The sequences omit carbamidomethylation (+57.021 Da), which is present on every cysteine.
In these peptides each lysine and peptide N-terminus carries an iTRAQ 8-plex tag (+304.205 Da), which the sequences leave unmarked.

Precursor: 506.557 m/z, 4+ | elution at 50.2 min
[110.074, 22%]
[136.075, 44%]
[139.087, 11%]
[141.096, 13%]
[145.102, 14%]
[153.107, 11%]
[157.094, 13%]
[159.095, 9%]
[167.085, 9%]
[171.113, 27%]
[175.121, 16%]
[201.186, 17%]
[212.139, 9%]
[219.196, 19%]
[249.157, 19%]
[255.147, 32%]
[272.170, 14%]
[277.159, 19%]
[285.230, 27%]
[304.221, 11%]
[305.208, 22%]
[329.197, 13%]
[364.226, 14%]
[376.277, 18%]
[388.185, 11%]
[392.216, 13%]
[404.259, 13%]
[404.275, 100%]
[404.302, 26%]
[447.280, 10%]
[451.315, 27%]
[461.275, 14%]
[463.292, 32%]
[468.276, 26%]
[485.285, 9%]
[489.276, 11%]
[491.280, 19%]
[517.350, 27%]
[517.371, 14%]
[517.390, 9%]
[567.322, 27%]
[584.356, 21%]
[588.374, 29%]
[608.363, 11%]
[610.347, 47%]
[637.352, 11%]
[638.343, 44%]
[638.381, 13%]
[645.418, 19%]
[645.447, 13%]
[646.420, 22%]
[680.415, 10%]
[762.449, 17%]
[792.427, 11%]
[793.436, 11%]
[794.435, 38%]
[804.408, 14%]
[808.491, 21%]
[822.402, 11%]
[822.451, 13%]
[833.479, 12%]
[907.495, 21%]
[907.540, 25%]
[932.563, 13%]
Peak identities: immonium H = 110.074; immonium Y = 136.075; y3-H2O^2+ = 329.197; b1 = 404.275; y1 = 451.315; b2 = 517.371; y2 = 588.374; y9^2+ = 608.363; b3 = 645.418; y4 = 762.449; b4 = 808.491; y5 = 833.479; y6 = 932.563
Ranked matches:
* VIQYLAVVASSHK (prob. 0.99)
PTMs: only the fixed ones | Elemental formula: C79[13C]14H155N23[15N]2O24 | Theoretical neutral mass: 2022.2087 Da | Backbone bonds with an ion: 9 of 12

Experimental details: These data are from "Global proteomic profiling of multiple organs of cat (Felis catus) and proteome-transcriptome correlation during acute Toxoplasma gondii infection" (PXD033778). The specimen is from Felis catus. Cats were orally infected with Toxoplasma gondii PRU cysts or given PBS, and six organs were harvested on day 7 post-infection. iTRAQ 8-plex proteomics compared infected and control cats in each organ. Protease for the digest: trypsin. Instrument of acquisition: TripleTOF 5600.